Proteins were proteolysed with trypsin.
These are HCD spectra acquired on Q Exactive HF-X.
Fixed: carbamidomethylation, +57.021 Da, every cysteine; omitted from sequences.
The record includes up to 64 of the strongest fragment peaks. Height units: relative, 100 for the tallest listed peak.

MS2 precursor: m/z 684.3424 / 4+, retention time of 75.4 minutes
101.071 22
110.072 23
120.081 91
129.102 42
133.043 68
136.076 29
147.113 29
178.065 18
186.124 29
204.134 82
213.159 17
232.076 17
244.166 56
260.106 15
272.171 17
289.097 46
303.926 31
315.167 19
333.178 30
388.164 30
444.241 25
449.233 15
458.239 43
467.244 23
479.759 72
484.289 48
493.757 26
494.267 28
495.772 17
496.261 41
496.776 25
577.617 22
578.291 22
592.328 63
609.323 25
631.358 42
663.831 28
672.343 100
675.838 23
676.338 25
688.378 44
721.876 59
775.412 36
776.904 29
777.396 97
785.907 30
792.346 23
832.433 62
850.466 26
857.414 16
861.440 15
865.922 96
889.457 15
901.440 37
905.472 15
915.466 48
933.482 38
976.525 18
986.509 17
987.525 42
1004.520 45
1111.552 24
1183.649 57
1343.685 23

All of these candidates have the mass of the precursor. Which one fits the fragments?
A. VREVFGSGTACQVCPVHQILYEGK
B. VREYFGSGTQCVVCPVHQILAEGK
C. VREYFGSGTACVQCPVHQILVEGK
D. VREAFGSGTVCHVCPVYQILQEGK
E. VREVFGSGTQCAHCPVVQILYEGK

A: VREVFGSGTACQVCPVHQILYEGK. In terms of matched b and y ions, the counts are 24 for A, 3 for B, 3 for C, 8 for D and 14 for E.

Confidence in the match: 99%
Fragment matches: [(672.343, "y11²⁺"), (777.396, "y13-NH3²⁺"), (865.922, "y14²⁺"), (120.081, "b2-NH3²⁺"), (204.134, "y2"), (133.043, "C(cam) immonium"), (592.328, "y10²⁺"), (832.433, "b8"), (721.876, "y12²⁺"), (1183.649, "y10"), (915.466, "b9-H2O"), (484.289, "b4"), (289.097, "int(CQ)"), (1004.520, "b10"), (688.378, "b6"), (458.239, "b9-H2O²⁺"), (987.525, "y8"), (631.358, "b5"), (129.102, "y1-H2O"), (933.482, "b9"), (901.440, "y15²⁺"), (775.412, "b7"), (785.907, "y13²⁺"), (333.178, "y3"), (388.164, "int(CQV)"), (136.076, "Y immonium"), (186.124, "y2-H2O"), (776.904, "y13-H2O²⁺"), (147.113, "y1"), (494.267, "y8²⁺"), (663.831, "y11-NH3²⁺"), (850.466, "y7"), (493.757, "b10-H2O²⁺"), (609.323, "y5"), (1111.552, "b20-NH3²⁺"), (1343.685, "y11"), (467.244, "b9²⁺"), (110.072, "H immonium"), (101.071, "Q immonium"), (577.617, "y14³⁺"), (315.167, "y3-H2O"), (976.525, "a10"), (986.509, "b10-H2O"), (232.076, "int(AC)"), (857.414, "y14-NH3²⁺"), (260.106, "int(VC)")]